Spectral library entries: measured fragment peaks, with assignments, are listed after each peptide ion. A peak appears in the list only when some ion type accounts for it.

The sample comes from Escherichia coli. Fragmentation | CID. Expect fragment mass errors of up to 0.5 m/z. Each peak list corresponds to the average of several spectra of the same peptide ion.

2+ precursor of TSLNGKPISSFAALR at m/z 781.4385
455.10 / 26 = b5-H2O | 573.80 / 20 = y11 2+ |
577.20 / 13 = y5 | 583.20 / 39 = b6-H2O |
584.20 / 77 = b6-NH3 | 585.20 / 11 = b6-NH3 13C |
601.20 / 38 = b6 | 631.00 / 39 = y12 2+ |
664.20 / 25 = y6 | 687.40 / 58 = y13 2+ |
751.30 / 66 = y7 | 752.20 / 14 = y7 13C |
772.60 / 220 = parent-H2O 2+ | 961.30 / 999 = y9 |
962.40 / 328 = y9 13C | 1089.40 / 27 = y10 |
1146.40 / 63 = y11 | 1147.50 / 21 = y11 13C
Probability correct: 99%

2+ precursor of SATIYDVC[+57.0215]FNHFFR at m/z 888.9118
322.30 / 87 = y2 | 355.20 / 75 = b4-H2O |
469.30 / 261 = y3 | 470.40 / 75 = y3 13C |
563.90 / 77 = y8 2+ | 606.30 / 283 = y4 |
607.30 / 93 = y4 13C | 621.20 / 87 = y9 2+ |
633.30 / 112 = b6-H2O | 651.20 / 77 = b6 |
703.10 / 406 = y10 2+ | 720.40 / 310 = y5 |
721.40 / 105 = y5 13C | 732.30 / 85 = b7-H2O |
759.50 / 283 = y11 2+ | 800.90 / 113 = y12-H2O 2+ |
809.90 / 263 = y12 2+ | 867.40 / 431 = y6 |
868.50 / 218 = y6 13C | 879.90 / 105 = parent-H2O 2+ |
1027.40 / 999 = y7 | 1028.40 / 545 = y7 13C |
1109.60 / 56 = y8-NH3 | 1126.50 / 628 = y8 |
1127.50 / 343 = y8 13C | 1171.50 / 48 = b10 |
1224.60 / 55 = y9-NH3 | 1241.50 / 611 = y9 |
1242.50 / 413 = y9 13C | 1280.50 / 51 = a11 |
1308.60 / 178 = b11 | 1309.60 / 89 = b11 13C |
1387.70 / 71 = y10-NH3 | 1404.60 / 530 = y10 |
1405.60 / 375 = y10 13C | 1455.50 / 99 = b12 |
1456.70 / 96 = b12 13C | 1602.60 / 105 = b13 |
1603.70 / 111 = b13 13C
Probability correct: 99%